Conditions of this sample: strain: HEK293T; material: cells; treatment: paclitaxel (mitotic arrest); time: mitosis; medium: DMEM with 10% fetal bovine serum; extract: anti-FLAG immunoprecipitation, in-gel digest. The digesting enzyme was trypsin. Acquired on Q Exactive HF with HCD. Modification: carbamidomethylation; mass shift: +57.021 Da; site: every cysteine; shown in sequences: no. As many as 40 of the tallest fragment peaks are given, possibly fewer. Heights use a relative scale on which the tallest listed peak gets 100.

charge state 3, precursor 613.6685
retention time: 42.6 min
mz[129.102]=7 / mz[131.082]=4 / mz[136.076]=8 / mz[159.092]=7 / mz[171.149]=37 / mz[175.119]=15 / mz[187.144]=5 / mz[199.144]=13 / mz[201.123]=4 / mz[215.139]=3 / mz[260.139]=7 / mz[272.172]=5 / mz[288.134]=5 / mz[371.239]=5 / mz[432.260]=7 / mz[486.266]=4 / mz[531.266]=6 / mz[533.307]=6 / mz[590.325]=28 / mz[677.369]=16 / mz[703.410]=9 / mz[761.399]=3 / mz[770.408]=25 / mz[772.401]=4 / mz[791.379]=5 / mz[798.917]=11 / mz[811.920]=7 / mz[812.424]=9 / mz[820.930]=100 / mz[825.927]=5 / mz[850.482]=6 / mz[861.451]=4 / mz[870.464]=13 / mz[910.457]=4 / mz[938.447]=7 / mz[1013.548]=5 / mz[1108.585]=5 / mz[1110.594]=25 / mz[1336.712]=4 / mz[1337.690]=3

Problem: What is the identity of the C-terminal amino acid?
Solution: Arginine, R.

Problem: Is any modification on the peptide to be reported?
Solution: No.

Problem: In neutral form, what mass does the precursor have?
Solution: 1837.984 Da. Working: subtract the proton mass 1.00728 from the m/z, then multiply by 3.

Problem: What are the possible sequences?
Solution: VVTWSRPYFLGTGSIR
Confidence: firm, 99%
Lower-ranked matches: none

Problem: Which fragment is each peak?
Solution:
- 175.119: y(1) +R
- 432.260: y(4) +GSI
- 533.307: y(5) +T
- 590.325: y(6) +G
- 703.410: y(7) +L
- 850.482: y(8) +F
- 1013.548: y(9) +Y
- 1110.594: y(10) +P
- 677.369: y(12)^2 +SR
- 770.408: y(13)^2 +W
- 820.930: y(14)^2 +T
- 870.464: y(15)^2 +V
- 199.144: b(2) +VV
- 486.266: b(4) +TW
- 1336.712: y(12)-NH3
- 761.399: y(13)-H2O^2
- 811.920: y(14)-H2O^2
- 812.424: y(14)-NH3^2
- 861.451: y(15)-H2O^2
- 171.149: a(2)
- 201.123: int VT
- 260.139: int TW-CO
- 288.134: int TW
- 531.266: int TWSR
- 136.076: Imm-Y
- 159.092: Imm-W

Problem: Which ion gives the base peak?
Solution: At m/z 820.930: y(14)^2, corresponding to the last 14 residues (TWSRPYFLGTGSIR), charge 2+.

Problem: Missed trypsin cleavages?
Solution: Zero missed sites.

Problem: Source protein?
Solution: Microprocessor complex subunit DGCR8 (DGCR8, Q8WYQ5), residues 326 to 341.